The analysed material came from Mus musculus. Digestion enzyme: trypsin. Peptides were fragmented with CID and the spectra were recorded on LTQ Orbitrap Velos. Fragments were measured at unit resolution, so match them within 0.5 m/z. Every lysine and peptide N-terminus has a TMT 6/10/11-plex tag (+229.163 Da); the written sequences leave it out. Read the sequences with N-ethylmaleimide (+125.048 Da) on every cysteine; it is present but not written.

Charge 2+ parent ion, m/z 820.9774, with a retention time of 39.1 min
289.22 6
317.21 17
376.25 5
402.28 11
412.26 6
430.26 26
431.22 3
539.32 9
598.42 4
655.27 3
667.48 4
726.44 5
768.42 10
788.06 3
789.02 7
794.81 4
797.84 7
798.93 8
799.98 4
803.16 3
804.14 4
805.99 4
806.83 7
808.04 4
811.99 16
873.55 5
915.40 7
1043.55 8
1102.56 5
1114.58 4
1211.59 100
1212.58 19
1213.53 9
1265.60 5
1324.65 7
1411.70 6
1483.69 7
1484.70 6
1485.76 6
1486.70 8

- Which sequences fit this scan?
  1) SIPAGAFTQYK - 0.99

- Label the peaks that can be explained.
  376.25	y1 +K
539.32	y2 +Y
667.48	y3 +Q
768.42	y4 +T
915.40	y5 +F
1043.55	y7 +GA
1114.58	y8 +A
1211.59	y9 +P
1324.65	y10 +I
317.21	b1 +S
430.26	b2 +I
598.42	b4 +PA
655.27	b5 +G
726.44	b6 +A
873.55	b7 +F
1102.56	b9 +TQ
1265.60	b10 +Y
412.26	b2-H2O
289.22	a1
402.28	a2
811.99	parent-H2O++
431.22	b2 iso1
1212.58	y9 iso1

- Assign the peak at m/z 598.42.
  The identity of the m/z 598.42 peak is b4: the first 4 residues (SIPA), charge 1+.

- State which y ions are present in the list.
  y1, y2, y3, y4, y5, y7, y8, y9 and y10.

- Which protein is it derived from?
  Slit homolog 3 protein (Slit3, Q9WVB4), residues 321 to 331.